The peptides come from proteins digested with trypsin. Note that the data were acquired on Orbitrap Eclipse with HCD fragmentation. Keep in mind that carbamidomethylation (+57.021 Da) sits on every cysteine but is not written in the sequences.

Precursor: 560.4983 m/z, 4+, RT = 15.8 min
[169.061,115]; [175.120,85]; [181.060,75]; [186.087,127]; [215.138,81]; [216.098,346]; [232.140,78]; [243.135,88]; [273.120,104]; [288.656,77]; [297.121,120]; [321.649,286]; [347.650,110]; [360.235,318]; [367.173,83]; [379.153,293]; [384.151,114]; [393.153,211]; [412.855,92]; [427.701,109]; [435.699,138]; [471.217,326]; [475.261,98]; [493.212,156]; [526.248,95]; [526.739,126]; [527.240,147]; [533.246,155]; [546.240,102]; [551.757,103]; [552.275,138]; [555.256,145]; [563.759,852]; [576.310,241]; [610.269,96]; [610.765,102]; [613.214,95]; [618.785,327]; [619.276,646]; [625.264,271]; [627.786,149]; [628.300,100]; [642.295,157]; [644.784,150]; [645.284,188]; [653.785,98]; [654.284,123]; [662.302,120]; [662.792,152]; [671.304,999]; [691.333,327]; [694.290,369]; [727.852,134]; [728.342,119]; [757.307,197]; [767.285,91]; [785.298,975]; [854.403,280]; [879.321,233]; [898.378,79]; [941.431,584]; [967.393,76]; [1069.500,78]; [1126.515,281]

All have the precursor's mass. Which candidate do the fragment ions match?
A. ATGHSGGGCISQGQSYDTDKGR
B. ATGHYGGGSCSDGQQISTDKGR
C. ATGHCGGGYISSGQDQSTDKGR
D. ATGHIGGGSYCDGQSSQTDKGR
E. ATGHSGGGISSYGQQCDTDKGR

A
Ion types: b and y; matched: 23 for A, 7 for B, 7 for C, 7 for D and 9 for E.

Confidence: confident, 99%
Annotation:
* 671.30 = y12++
* 785.30 = b9
* 563.76 = y10++
* 619.28 = y11-NH3++
* 941.43 = y8
* 216.10 = internal SQ
* 618.79 = y11-H2O++
* 691.33 = y6
* 471.22 = y8++
* 360.24 = y3
* 1126.52 = y10
* 854.40 = y7
* 625.26 = b8
* 576.31 = y5
* 393.15 = b9++
* 757.31 = a9
* 493.21 = b11++
* 662.79 = y12-NH3++
* 627.79 = y11++
* 527.24 = y9-NH3++ 13C
* 555.26 = y10-NH3++
* 727.85 = y13++
* 186.09 = internal QG
* 526.74 = y9-NH3++
* 662.30 = y12-H2O++
* 384.15 = b9-H2O++
* 427.70 = y7++
* 273.12 = internal SQG
* 475.26 = y4
* 526.25 = y9-H2O++
* 767.29 = b9-H2O
* 175.12 = y1
* 367.17 = b4
* 898.38 = b10
* 1069.50 = y9
* 232.14 = y2
* 288.66 = y5++
* 967.39 = b11-H2O